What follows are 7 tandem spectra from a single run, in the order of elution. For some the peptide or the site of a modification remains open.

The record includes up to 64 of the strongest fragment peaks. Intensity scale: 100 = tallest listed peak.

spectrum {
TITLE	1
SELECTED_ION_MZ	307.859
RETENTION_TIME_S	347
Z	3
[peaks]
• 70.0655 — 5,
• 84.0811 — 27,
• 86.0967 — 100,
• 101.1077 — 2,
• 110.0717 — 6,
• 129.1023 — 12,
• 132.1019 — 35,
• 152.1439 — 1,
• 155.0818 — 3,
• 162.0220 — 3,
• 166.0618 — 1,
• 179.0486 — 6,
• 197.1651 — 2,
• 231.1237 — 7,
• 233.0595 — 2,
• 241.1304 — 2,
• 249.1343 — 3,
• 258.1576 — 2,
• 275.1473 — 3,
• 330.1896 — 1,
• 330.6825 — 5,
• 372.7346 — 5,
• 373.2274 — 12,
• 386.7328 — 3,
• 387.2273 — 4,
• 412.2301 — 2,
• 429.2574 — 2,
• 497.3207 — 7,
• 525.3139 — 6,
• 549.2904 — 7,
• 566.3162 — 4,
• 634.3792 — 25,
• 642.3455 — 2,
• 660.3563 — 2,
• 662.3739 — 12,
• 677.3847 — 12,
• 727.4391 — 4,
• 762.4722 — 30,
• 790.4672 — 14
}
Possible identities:
1. KHTRPGLL - outside chance, 35%
Measured neutral mass: 920.555 Da
Annotation:
86.0967: imm(L/I)
132.1019: y1
762.4722: a7
84.0811: imm(K-NH3)
790.4672: b7
677.3847: b6
110.0717: imm(H)
70.0655: imm(P)
330.6825: b6-NH3++
387.2273: b7-NH3++
386.7328: b7-H2O++
155.0818: PG internal
249.1343: b2-NH3
412.2301: TRPG internal
660.3563: b6-NH3
258.1576: TR internal
101.1077: a1
330.1896: b6-H2O++

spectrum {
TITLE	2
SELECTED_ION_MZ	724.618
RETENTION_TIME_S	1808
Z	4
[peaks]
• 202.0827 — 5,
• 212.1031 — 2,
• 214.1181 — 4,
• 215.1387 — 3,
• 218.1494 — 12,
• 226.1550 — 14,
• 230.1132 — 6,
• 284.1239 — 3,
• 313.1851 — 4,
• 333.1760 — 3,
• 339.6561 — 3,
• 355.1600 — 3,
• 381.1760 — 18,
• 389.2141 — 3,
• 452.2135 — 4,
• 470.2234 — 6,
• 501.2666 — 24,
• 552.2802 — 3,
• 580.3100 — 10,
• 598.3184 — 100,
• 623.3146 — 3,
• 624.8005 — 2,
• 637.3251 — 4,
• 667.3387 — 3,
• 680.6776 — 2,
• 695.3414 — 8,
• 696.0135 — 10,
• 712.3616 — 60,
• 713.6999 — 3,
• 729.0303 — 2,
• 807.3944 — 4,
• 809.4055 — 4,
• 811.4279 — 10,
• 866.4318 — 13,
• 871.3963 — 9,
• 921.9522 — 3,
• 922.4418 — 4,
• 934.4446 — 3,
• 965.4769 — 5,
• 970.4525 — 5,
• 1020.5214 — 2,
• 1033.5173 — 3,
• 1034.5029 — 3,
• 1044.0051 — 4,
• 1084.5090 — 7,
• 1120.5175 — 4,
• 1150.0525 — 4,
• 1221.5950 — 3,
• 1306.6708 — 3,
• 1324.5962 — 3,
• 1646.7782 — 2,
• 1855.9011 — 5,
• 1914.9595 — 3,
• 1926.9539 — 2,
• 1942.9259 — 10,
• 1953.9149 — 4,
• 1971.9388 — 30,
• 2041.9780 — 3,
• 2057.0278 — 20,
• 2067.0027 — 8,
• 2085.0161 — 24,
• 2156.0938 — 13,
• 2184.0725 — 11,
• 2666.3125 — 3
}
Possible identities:
1. AASPKPQEGVEDDHKGPVELVNPPADAK - probable, 90%
Molecular formula: C125H199N35O44
Measured neutral mass: 2894.443 Da
Order not fixed by the main ion series: A1-S3, P4-E8, V10-D13, H14-G16, P17-V18, P24-A25, A27-K28
Annotation:
598.3184: y6
712.3616: y7
1971.9388: b19
2085.0161: b20
501.2666: y5
2057.0278: a20
381.1760: PPAD internal
226.1550: PK internal
866.4318: b9
2156.0938: a21
218.1494: y2
2184.0725: b21
811.4279: y8
580.3100: y6-H2O
695.3414: y7-NH3
2067.0027: b20-H2O
230.1132: b3
313.1851: SPK internal
809.4055: b8
1953.9149: b19-H2O
637.3251: PKPQEG internal
452.2135: PPADA internal
214.1181: VN internal
1324.5962: b13
2666.3125: y25
921.9522: b18++
355.1600: PQE internal
1034.5029: b20-NH3++
333.1760: y3
667.3387: y25++++
284.1239: PAD internal
1646.7782: b16
212.1031: b3-H2O

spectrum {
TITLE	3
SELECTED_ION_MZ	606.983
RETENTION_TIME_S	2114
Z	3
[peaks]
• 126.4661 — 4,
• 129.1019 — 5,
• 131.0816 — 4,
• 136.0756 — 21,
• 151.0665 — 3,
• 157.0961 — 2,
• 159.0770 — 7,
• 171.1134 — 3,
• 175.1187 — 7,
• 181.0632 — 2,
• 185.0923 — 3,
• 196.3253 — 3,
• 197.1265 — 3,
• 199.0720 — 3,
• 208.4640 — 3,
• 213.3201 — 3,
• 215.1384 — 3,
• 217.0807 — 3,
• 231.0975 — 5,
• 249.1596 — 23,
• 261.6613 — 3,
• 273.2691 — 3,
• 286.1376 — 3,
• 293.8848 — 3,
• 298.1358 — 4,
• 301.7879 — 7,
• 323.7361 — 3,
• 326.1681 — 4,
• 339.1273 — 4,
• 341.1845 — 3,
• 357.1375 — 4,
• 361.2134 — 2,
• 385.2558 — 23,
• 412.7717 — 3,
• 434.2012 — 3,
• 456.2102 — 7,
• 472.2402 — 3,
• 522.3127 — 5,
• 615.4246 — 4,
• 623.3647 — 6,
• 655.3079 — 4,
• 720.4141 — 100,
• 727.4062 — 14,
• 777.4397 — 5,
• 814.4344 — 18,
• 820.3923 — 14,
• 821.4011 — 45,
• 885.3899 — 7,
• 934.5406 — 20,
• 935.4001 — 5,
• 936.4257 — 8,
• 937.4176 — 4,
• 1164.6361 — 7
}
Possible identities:
1. SATD(-h2o)VAQTELTPTHPIR - favoured, 75%
2. SAT(-h2o)DVAQTELTPTHPIR - outside chance, 15%
These differ only in where the modification sits.
Measured neutral mass: 1817.927 Da
Annotation (top candidate):
720.4141: y6
385.2558: y3
934.5406: y8
885.3899: b9
456.2102: b5
1164.6361: y10
175.1187: y1
159.0770: b2
623.3647: y5
522.3127: y4
231.0975: TE internal
357.1375: b4
339.1273: b4-H2O
655.3079: b7
131.0816: a2
215.1384: LT internal
199.0720: TD(-h2o) internal
261.6613: y4++
472.2402: QTEL internal
171.1134: VA internal
197.1265: LT-H2O internal

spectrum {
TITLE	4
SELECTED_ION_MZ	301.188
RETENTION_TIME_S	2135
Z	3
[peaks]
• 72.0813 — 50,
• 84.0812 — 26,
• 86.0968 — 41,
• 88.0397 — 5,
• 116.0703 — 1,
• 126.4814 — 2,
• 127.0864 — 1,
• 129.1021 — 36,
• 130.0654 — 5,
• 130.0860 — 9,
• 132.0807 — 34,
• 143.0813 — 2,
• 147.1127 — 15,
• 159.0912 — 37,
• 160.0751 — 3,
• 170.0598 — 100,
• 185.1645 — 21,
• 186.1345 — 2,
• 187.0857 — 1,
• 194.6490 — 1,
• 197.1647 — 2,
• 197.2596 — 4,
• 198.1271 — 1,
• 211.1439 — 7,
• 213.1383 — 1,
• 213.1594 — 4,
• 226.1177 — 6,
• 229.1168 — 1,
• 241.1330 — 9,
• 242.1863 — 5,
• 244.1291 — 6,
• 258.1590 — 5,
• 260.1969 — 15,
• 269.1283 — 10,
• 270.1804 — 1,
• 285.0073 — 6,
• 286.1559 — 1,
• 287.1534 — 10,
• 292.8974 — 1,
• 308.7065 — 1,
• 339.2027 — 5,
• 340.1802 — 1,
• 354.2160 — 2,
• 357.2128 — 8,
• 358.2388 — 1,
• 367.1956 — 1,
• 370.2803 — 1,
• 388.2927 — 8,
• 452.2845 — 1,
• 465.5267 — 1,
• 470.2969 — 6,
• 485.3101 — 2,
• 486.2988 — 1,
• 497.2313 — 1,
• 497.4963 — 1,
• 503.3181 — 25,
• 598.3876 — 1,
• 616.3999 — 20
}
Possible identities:
1. WVLDKLK - secure, 99%
Molecular formula: C44H72N10O10
Measured neutral mass: 900.542 Da
Order not fixed by the main ion series: none
Annotation:
72.0813: imm(V)
86.0968: imm(L/I)
159.0912: imm(W)
129.1021: y1-H2O
84.0812: imm(K-NH3)
503.3181: y4
185.1645: VL-CO internal
616.3999: y5
260.1969: y2
147.1127: y1
130.0860: y1-NH3
388.2927: y3
357.2128: LDK internal
470.2969: LDKL internal
244.1291: DK internal
88.0397: imm(D)
258.1590: a2
242.1863: y2-H2O
213.1594: VL internal
485.3101: y4-H2O
186.1345: y3-NH3++
194.6490: y3++
358.2388: y6++
308.7065: y5++
286.1559: b2
229.1168: LD internal
598.3876: y5-H2O
370.2803: y3-H2O
486.2988: y4-NH3

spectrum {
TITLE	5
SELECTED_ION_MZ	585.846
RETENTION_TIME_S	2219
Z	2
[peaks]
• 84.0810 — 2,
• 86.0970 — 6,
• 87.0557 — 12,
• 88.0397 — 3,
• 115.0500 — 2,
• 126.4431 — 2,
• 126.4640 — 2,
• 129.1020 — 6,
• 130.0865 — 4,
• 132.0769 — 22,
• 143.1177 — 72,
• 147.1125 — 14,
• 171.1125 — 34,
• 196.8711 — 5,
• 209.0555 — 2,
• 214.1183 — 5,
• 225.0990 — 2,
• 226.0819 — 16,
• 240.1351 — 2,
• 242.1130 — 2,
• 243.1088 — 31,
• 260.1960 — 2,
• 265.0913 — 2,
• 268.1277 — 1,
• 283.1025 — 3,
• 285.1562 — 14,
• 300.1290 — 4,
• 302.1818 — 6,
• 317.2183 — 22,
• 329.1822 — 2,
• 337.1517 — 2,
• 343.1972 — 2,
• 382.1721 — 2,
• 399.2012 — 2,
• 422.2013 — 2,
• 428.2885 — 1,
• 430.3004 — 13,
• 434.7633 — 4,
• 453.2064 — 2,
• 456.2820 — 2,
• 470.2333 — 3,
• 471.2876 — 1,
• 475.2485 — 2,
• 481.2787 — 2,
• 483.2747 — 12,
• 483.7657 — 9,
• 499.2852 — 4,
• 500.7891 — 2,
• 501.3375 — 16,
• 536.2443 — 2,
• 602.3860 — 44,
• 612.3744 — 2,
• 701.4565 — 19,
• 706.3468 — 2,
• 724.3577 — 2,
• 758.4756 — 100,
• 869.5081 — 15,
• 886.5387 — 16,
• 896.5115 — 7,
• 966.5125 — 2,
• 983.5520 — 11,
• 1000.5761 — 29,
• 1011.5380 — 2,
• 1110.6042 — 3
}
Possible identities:
1. AVNQGVTALGIK - secure, 99%
Molecular formula: C51H91N15O16
Measured neutral mass: 1169.677 Da
Order not fixed by the main ion series: A1-V2
Annotation:
758.4756: y8
143.1177: a2
602.3860: y6
171.1125: b2
243.1088: NQ internal
1000.5761: y10
317.2183: y3
701.4565: y7
886.5387: y9
501.3375: y5
869.5081: y9-NH3
147.1125: y1
285.1562: b3
430.3004: y4
87.0557: imm(N)
983.5520: y10-NH3
86.0970: imm(L/I)
129.1020: y1-H2O
214.1183: VN internal
300.1290: NQG internal
434.7633: y9-H2O++
130.0865: y1-NH3
470.2333: b5
260.1960: y2
343.1972: TALG internal
329.1822: GVTA internal
84.0810: imm(K-NH3)
724.3577: b8-NH3
453.2064: b5-NH3
500.7891: y10++
399.2012: VNQG internal
268.1277: b3-NH3

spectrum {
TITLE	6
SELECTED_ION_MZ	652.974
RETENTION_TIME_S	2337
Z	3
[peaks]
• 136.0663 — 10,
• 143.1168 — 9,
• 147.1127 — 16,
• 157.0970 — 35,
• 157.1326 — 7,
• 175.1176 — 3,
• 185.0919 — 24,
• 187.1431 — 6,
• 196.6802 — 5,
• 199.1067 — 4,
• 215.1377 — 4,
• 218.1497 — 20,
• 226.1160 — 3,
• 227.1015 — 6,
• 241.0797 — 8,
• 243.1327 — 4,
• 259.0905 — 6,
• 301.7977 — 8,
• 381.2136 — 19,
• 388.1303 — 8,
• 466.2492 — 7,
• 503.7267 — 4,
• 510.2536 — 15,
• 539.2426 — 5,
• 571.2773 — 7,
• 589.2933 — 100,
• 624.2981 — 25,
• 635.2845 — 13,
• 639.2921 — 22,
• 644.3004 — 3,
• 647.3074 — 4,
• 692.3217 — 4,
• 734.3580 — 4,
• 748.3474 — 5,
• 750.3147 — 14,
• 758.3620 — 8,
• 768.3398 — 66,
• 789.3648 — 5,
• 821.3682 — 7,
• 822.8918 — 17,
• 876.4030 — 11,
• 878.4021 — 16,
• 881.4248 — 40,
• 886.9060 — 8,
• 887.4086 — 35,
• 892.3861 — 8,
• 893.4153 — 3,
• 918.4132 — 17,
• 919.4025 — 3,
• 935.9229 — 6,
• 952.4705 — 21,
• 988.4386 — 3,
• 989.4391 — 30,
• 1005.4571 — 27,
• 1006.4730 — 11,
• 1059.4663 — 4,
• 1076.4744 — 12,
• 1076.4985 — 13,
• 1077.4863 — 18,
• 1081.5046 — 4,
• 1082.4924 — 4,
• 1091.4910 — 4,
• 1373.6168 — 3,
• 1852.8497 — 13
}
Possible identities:
1. SPEEK(me)YQEAIEEEYAK - uncertain, 50%
2. SPE(me)EKYQEAIEEEYAK - outside chance, 15%
3. SPEE(me)KYQEAIEEEYAK - outside chance, 15%
These differ only in where the modification sits.
Measured neutral mass: 1955.900 Da
Annotation (top candidate):
768.3398: y6
881.4248: y7
157.0970: a2
1005.4571: b8
185.0919: b2
639.2921: y5
952.4705: y8
218.1497: y2
381.2136: y3
147.1127: y1
878.4021: y14-NH3++
510.2536: y4
1076.4985: b9
1852.8497: y15-NH3
876.4030: b7
241.0797: EE-H2O internal
886.9060: y14++
227.1015: PE internal
259.0905: EE internal
748.3474: b6
1081.5046: y9
243.1327: IE internal
215.1377: IE-CO internal
647.3074: precursor-NH3+++
199.1067: PE-CO internal
1059.4663: b9-NH3
988.4386: b8-NH3

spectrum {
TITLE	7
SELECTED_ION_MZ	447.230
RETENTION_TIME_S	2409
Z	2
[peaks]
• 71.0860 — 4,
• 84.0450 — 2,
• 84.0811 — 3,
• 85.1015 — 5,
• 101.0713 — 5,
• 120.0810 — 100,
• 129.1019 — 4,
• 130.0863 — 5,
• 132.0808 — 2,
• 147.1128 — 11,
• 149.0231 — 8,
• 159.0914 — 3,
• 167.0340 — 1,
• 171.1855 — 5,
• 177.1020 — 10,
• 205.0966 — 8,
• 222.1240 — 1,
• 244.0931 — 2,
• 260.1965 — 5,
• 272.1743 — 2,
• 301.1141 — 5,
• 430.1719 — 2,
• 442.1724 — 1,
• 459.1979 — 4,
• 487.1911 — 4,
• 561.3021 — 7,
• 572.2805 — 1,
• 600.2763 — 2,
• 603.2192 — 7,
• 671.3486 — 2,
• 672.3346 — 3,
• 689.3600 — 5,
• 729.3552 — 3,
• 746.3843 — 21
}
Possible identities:
1. FGQDWIK - secure, 99%
Molecular formula: C43H60N10O11
Measured neutral mass: 892.445 Da
Order not fixed by the main ion series: D4-W5
Annotation:
120.0810: imm(F)
746.3843: y6
147.1128: y1
177.1020: a2
205.0966: b2
561.3021: y4
130.0863: y1-NH3
689.3600: y5
260.1965: y2
301.1141: GQD internal
101.0713: imm(Q)
487.1911: GQDW internal
129.1019: y1-H2O
672.3346: y5-NH3
159.0914: imm(W)
729.3552: y6-NH3
84.0811: imm(K-NH3)
430.1719: b4-H2O
671.3486: y5-H2O
84.0450: imm(Q-NH3)
244.0931: QD internal

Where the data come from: Biological source: Sordaria macrospora. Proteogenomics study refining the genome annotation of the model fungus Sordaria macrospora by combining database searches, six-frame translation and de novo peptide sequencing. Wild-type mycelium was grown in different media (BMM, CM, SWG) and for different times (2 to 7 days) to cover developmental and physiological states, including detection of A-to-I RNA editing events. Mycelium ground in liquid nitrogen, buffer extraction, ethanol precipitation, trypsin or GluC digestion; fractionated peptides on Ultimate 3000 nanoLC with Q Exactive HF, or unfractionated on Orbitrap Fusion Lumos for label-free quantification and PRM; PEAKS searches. Sample conditions: strain: R19027 (wild type); genotype: wild type; genome: PRJNA391581; material: mycelium; time: 7 days; medium: BMM liquid medium; method: trypsin digestion, pH 8. Enzyme used for proteolysis: trypsin.